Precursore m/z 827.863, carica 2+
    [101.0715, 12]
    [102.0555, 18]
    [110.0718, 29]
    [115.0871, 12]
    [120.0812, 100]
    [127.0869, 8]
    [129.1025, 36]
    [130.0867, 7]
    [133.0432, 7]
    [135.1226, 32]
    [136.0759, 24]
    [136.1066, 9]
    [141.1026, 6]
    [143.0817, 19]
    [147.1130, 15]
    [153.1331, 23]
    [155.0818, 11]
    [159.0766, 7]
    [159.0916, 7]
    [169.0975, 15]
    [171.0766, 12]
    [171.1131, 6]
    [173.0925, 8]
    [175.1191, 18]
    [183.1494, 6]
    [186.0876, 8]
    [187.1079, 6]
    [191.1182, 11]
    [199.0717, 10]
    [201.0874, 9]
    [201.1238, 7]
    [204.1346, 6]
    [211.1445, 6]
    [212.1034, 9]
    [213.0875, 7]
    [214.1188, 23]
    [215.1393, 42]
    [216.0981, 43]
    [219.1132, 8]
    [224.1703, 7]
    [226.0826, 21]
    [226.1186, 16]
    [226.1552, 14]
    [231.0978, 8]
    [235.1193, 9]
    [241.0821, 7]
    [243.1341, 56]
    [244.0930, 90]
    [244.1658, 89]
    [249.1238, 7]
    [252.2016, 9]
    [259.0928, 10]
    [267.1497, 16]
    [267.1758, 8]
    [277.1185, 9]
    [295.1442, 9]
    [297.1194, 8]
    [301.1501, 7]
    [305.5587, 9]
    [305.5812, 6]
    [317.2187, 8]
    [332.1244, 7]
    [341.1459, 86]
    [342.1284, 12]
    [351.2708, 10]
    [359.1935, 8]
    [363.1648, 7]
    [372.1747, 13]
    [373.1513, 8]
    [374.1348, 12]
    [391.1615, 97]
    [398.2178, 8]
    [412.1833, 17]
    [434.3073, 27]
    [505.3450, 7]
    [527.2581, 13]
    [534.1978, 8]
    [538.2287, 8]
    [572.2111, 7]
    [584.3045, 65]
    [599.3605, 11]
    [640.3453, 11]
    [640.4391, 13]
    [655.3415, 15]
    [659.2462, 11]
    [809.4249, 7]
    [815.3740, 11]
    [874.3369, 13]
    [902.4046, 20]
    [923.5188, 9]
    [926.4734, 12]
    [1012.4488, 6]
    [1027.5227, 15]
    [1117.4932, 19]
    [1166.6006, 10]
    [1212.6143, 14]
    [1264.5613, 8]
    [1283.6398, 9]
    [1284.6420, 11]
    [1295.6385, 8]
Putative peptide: NEFFSQSC[Carbamidomethyl]APGADPK
Certainty: 0.99
Also possible: none in contention
Mods: carbamidomethylation on C8; Matched intensity: 49%; Backbone bonds with an ion: 10 of 14; Source protein: Lactotransferrin (Ltf, P08071); Position in protein: 502-516; Taxon: Mus musculus; Measured neutral mass: 1653.711 Da
Peak identities: y1 = 147.1130, y2 = 244.1658, y3 = 359.1935, y6 = 584.3045, y7 = 655.3415, y8 = 815.3740, y9 = 902.4046, y11 = 1117.4932, y12 = 1264.5613, b2 = 244.0930, b3 = 391.1615, b4 = 538.2287, y1-H2O = 129.1025, y1-NH3 = 130.0867, y2-H2O = 226.1552, y10-H2O = 1012.4488, b2-H2O = 226.0826, b3-H2O = 373.1513, b3-NH3 = 374.1348, a2 = 216.0981, a3 = 363.1648, int. APG = 226.1186, int. PGAD = 341.1459, imm(Q) = 101.0715, imm(E) = 102.0555, imm(F) = 120.0812, imm(C(cam)) = 133.0432

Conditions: The sample originates from Mus musculus. Sample conditions: treatment: pulsed SILAC heavy lysine diet. Peptides were produced with trypsin as the protease. Fragmentation method: HCD.